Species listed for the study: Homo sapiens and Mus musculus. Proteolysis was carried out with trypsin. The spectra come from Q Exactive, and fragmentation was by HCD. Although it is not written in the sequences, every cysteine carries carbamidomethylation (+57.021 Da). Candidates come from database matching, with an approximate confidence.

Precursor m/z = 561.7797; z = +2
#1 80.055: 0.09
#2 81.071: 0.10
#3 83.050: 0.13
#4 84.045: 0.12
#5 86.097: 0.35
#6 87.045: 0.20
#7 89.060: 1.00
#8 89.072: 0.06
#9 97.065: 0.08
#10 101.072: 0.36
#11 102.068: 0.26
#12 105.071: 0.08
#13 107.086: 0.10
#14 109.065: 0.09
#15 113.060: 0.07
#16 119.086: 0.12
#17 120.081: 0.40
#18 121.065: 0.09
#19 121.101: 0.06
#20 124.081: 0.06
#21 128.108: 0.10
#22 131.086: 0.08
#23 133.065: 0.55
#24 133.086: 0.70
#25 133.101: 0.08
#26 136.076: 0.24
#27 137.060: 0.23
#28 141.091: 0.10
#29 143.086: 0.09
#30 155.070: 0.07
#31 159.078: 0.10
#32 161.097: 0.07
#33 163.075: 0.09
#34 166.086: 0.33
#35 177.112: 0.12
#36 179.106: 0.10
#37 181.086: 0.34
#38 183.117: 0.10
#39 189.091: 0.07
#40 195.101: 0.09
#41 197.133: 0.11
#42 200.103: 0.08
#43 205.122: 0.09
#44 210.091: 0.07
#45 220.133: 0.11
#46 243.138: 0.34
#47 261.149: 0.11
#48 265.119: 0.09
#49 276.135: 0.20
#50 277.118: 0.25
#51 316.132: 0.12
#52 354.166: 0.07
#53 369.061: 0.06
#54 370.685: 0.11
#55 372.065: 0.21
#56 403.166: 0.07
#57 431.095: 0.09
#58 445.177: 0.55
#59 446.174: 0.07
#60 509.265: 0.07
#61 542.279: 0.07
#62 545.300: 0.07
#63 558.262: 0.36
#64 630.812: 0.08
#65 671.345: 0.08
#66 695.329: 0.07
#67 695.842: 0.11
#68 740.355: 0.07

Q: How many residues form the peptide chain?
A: Residue count: 9.

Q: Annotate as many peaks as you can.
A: 166.086 y(1) +F; 316.132 b(2) +[Acetyl]-LC; 445.177 b(3) +E; 558.262 b(4) +L; 671.345 b(5) +L; 276.135 y(2)-H2O; 277.118 y(2)-NH3; 128.108 a(1); 403.166 internal-CEL; 84.045 immonium E-H2O; 86.097 immonium L/I; 101.072 immonium Q; 120.081 immonium F

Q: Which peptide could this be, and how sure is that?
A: [Acetyl]-LCELLSAQF (good, 90%)

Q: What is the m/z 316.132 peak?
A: The identity of the m/z 316.132 peak is b(2): the first 2 residues (LC), charge 1+.

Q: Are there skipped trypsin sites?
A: Zero.

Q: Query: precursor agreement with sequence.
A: Against the calculated m/z of 561.7786, the error is +1.9 ppm.

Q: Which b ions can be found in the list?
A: b2, b3, b4 and b5.